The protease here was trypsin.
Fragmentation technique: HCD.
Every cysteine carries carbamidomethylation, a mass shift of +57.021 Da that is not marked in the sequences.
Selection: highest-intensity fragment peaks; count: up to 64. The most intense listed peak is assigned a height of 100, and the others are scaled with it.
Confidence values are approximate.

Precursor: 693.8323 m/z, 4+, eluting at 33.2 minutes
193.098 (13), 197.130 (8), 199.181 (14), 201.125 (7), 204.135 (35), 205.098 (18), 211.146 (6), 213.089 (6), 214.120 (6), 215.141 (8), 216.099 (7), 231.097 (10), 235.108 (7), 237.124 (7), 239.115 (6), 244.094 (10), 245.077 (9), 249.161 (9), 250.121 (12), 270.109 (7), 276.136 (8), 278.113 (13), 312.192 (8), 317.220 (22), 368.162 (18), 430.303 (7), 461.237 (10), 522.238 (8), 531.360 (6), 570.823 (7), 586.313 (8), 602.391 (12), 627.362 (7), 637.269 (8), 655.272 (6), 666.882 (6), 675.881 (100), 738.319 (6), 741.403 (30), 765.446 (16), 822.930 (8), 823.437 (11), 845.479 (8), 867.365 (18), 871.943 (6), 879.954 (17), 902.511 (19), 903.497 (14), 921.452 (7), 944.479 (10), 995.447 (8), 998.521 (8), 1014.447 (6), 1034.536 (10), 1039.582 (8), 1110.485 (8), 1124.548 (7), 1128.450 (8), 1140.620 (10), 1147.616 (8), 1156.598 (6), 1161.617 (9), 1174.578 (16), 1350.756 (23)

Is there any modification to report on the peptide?
No reportable modification.

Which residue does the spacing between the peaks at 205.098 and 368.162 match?
Subtraction gives 163.064, which matches the residue mass of tyrosine (Y) (163.063).

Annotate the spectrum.
204.135 (y2 +GK); 317.220 (y3 +L); 430.303 (y4 +L); 531.360 (y5 +T); 602.391 (y6 +A); 765.446 (y7 +Y); 902.511 (y8 +H); 1039.582 (y9 +H); 1140.620 (y10 +T); 570.823 (y10 2+); 627.362 (y11 2+ +L); 1350.756 (y12 +P); 675.881 (y12 2+); 741.403 (y13 2+ +M); 822.930 (y14 2+ +Y); 879.954 (y15 2+ +N); 944.479 (y16 2+ +E); 205.098 (b2 +FG); 368.162 (b3 +Y); 655.272 (b6 +ATD); 1128.450 (b10); 666.882 (y12-H2O 2+); 522.238 (b5-H2O); 637.269 (b6-H2O); 867.365 (b8-H2O); 197.130 (internal-LT-H2O); 211.146 (internal-PL); 213.089 (internal-ET-H2O); 215.141 (internal-LT); 216.099 (internal-EN-CO); 231.097 (internal-ET); 235.108 (internal-YA); 239.115 (internal-TH); 244.094 (internal-EN); 245.077 (internal-DE); 250.121 (internal-NY-CO); 278.113 (internal-NY); 312.192 (internal-PLT); 586.313 (internal-PLTHH); 823.437 (y14 2+ isotope)

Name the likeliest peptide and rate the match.
FGYATDETENYMPLTHHYATLLGK
Confidence in the match: 0.99

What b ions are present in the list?
b2, b3, b6 and b10.

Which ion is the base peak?
The peak at m/z 675.881 is the ion y12 2+, which here means the last 12 residues (PLTHHYATLLGK), charge 2+.

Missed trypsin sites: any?
None present.

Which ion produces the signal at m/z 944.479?
Identity of m/z 944.479: y16 2+ - the last 16 residues (ENYMPLTHHYATLLGK), charge 2+.